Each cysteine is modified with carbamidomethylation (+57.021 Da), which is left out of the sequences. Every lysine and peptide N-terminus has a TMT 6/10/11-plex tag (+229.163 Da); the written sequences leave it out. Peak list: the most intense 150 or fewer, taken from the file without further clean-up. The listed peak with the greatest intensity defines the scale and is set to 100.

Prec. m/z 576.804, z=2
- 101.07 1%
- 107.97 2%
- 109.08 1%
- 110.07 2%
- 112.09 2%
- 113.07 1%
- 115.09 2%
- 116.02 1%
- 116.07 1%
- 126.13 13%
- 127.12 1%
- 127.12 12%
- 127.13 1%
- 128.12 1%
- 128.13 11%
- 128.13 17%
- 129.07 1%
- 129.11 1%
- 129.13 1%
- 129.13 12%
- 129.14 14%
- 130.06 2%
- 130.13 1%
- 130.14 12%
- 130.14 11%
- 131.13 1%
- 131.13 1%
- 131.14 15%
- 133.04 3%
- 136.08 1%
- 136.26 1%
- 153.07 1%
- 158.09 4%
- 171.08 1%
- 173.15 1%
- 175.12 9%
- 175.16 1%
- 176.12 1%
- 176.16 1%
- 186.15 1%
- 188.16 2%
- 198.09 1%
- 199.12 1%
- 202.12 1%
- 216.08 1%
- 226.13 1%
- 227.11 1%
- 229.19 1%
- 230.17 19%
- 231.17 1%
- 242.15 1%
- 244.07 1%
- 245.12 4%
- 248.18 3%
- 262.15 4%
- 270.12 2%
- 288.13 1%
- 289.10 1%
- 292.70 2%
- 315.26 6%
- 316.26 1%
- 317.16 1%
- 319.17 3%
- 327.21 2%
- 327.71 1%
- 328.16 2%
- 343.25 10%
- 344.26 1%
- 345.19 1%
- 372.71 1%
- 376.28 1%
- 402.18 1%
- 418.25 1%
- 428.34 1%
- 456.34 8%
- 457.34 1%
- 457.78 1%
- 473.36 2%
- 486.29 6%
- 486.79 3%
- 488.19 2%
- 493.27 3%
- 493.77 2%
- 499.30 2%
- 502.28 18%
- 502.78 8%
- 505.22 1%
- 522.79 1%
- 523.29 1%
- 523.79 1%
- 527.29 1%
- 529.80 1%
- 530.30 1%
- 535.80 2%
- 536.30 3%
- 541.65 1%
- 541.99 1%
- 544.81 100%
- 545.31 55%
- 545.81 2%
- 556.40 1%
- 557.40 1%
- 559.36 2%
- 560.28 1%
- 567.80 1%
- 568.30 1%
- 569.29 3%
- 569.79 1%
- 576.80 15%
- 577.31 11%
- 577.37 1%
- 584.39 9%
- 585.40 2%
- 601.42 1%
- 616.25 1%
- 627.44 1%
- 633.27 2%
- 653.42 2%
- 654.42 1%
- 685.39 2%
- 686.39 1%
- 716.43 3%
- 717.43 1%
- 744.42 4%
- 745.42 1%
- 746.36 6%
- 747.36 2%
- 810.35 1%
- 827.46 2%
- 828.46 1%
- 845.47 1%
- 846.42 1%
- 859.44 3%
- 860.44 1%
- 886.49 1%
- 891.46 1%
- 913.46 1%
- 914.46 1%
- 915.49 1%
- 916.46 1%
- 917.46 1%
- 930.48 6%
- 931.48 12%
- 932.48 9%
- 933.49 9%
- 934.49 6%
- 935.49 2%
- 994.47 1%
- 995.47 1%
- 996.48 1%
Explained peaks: 101.07 is imm(Q) | 112.09 is imm(R-NH3) | 126.13 is reporter ion | 127.12 is reporter ion | 127.12 is reporter ion | 127.13 is reporter ion | 128.12 is reporter ion | 128.13 is reporter ion | 128.13 is reporter ion | 129.11 is imm(R) | 129.13 is reporter ion | 129.13 is reporter ion | 129.14 is reporter ion | 130.13 is reporter ion | 130.14 is reporter ion | 130.14 is reporter ion | 131.13 is reporter ion | 131.13 is reporter ion | 131.14 is reporter ion | 133.04 is imm(C(cam)) | 158.09 is y1-NH3 | 175.12 is y1 | 176.12 is y1 iso1 | 230.17 is intact tag | 231.17 is intact tag iso1 | 245.12 is y2-NH3 | 262.15 is y2 | 315.26 is a1 | 316.26 is a1 iso1 | 343.25 is b1 | 344.26 is b1 iso1 | 345.19 is y3-CH4SO | 428.34 is a2 | 456.34 is b2 | 457.34 is b2 iso1 | 505.22 is y4-CH4SO | 544.81 is p-CH4SO 2+ | 545.31 is p-CH4SO 2+ iso1 | 545.81 is p-CH4SO 2+ iso2 | 556.40 is a3 | 557.40 is a3 iso1 | 567.80 is p-H2O 2+ | 568.30 is p-H2O 2+ iso1 | 576.80 is p 2+ | 584.39 is b3 | 585.40 is b3 iso1 | 633.27 is y5-CH4SO | 716.43 is a4 | 717.43 is a4 iso1 | 744.42 is b4 | 745.42 is b4 iso1 | 746.36 is y6-CH4SO | 747.36 is y6-CH4SO iso1 | 810.35 is y6 | 827.46 is b5-CH4SO | 891.46 is b5
Possible peptides:
* LLQCM[Oxidation]SR - confident, 99%
PTMs: oxidation on M5 | Intensity explained: 69% | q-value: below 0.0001 | Protein match: Exosome complex component 10 (Exosc10, P56960) | Location: 80-86 | Taxon: Mus musculus | Order taken from the database: none

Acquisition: Organism of origin: Mus musculus. The sample: material: CD4+ T cell blasts; extract: streptavidin affinity purification; mixed: p110δ-AviTag vs control pull-down, unstimulated vs TCR-stimulated. Digestion of the proteins employed trypsin. The peptide ions were fragmented by HCD; the mass spectrometer was Q Exactive Plus.